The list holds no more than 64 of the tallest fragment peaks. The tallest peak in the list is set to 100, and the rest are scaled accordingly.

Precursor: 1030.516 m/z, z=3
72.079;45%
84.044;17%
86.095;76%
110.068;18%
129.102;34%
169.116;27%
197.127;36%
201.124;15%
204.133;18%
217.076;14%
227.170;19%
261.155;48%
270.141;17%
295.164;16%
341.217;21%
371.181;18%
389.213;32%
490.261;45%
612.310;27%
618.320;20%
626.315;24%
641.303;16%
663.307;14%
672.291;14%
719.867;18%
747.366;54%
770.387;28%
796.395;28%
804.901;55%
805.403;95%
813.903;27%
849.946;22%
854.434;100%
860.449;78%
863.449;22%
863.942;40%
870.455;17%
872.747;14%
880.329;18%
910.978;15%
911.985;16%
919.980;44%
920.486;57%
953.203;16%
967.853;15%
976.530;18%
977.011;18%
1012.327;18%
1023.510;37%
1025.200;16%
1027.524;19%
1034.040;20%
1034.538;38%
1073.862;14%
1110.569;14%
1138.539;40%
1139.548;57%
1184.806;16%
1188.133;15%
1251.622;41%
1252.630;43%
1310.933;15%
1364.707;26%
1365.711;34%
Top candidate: VPVLETEHGFLSETSVILDYIEQTQGGK
Estimated confidence: almost certain
Modified residues: none | Chemical formula: C138H217N33O47 | Intensity explained: 68% | Cleavages seen: 15 of 27
Fragment matches:
72.079;45% immonium V
84.044;17% immonium E-18
86.095;76% immonium L/I
110.068;18% n/a
129.102;34% y1-18
169.116;27% n/a
197.127;36% b2
201.124;15% internal LS
204.133;18% y2
217.076;14% n/a
227.170;19% n/a
261.155;48% y3
270.141;17% n/a
295.164;16% n/a
341.217;21% n/a
371.181;18% n/a
389.213;32% y4
490.261;45% y5
612.310;27% n/a
618.320;20% y6
626.315;24% y11^2+
641.303;16% n/a
663.307;14% n/a
672.291;14% n/a
719.867;18% b13^2+
747.366;54% y7
770.387;28% b14^2+
796.395;28% n/a
804.901;55% b15-18^2+
805.403;95% b15-18^2+ isotope
813.903;27% b15^2+
849.946;22% n/a
854.434;100% b16-18^2+
860.449;78% y8
863.449;22% b16^2+
863.942;40% n/a
870.455;17% n/a
872.747;14% n/a
880.329;18% n/a
910.978;15% b17-18^2+
911.985;16% n/a
919.980;44% b17^2+
920.486;57% b17^2+ isotope
953.203;16% n/a
967.853;15% n/a
976.530;18% b18^2+
977.011;18% n/a
1012.327;18% n/a
1023.510;37% y9
1025.200;16% n/a
1027.524;19% n/a
1034.040;20% b19^2+
1034.538;38% b19^2+ isotope
1073.862;14% n/a
1110.569;14% n/a
1138.539;40% y10
1139.548;57% n/a
1184.806;16% n/a
1188.133;15% n/a
1251.622;41% y11
1252.630;43% y11 isotope
1310.933;15% n/a
1364.707;26% y12
1365.711;34% y12 isotope

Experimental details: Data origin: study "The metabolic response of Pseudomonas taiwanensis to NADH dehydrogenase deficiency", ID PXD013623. Organism: Pseudomonas taiwanensis. The study tests whether the three respiratory-chain NADH dehydrogenases of the obligate aerobe Pseudomonas taiwanensis are essential, and how knocking out their genes affects physiology and metabolism. Proteomes of wild type and knockout strains were sampled at early, mid and late exponential growth. Sample details: strain: VLB120; material: cells. The protease used was trypsin. Measured on 6550 iFunnel Q-TOF LC/MS.